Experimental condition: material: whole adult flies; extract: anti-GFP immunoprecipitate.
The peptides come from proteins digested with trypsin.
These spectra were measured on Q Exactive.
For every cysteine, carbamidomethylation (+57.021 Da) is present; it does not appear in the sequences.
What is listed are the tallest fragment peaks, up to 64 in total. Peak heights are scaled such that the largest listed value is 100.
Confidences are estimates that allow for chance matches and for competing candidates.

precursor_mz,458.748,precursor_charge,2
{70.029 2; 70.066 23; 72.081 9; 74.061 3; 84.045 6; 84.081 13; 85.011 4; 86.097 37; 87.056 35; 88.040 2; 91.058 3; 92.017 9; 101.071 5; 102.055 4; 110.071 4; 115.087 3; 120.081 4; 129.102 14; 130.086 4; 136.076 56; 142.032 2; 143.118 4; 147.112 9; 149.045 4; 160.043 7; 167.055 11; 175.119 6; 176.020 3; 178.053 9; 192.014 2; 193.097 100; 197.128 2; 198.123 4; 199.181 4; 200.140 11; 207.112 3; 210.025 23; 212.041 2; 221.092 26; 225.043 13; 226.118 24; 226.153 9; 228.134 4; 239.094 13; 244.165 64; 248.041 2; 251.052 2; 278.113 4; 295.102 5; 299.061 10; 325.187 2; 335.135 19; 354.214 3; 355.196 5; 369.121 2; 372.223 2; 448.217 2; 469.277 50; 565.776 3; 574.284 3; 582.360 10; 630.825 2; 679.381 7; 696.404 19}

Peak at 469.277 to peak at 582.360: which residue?
Here the gap is 113.083, a match for leucine or isoleucine (L/I) with its residue mass of 113.084.

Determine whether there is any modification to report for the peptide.
None.

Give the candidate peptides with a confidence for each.
GYNLPQPK [0.99]

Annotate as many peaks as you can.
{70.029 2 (?); 70.066 23 (P immonium); 72.081 9 (?); 74.061 3 (?); 84.045 6 (Q-NH3 immonium); 84.081 13 (K-NH3 immonium); 85.011 4 (?); 86.097 37 (L/I immonium); 87.056 35 (N immonium); 88.040 2 (?); 91.058 3 (?); 92.017 9 (?); 101.071 5 (Q immonium); 102.055 4 (?); 110.071 4 (?); 115.087 3 (?); 120.081 4 (?); 129.102 14 (y1-H2O); 130.086 4 (y1-NH3); 136.076 56 (Y immonium); 142.032 2 (?); 143.118 4 (?); 147.112 9 (y1); 149.045 4 (?); 160.043 7 (?); 167.055 11 (?); 175.119 6 (?); 176.020 3 (?); 178.053 9 (?); 192.014 2 (?); 193.097 100 (a2); 197.128 2 (?); 198.123 4 (internal-PQ-CO); 199.181 4 (?); 200.140 11 (internal-NL-CO); 207.112 3 (?); 210.025 23 (?); 212.041 2 (?); 221.092 26 (b2); 225.043 13 (?); 226.118 24 (internal-PQ); 226.153 9 (y2-H2O); 228.134 4 (internal-NL); 239.094 13 (?); 244.165 64 (y2); 248.041 2 (?); 251.052 2 (?); 278.113 4 (internal-YN); 295.102 5 (?); 299.061 10 (?); 325.187 2 (internal-NLP); 335.135 19 (b3); 354.214 3 (y3-H2O); 355.196 5 (y3-NH3); 369.121 2 (?); 372.223 2 (y3); 448.217 2 (b4); 469.277 50 (y4); 565.776 3 (?); 574.284 3 (?); 582.360 10 (y5); 630.825 2 (?); 679.381 7 (y6-NH3); 696.404 19 (y6)}

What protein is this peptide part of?
Large ribosomal subunit protein uL4 (RpL4, P09180), residues 279 to 286.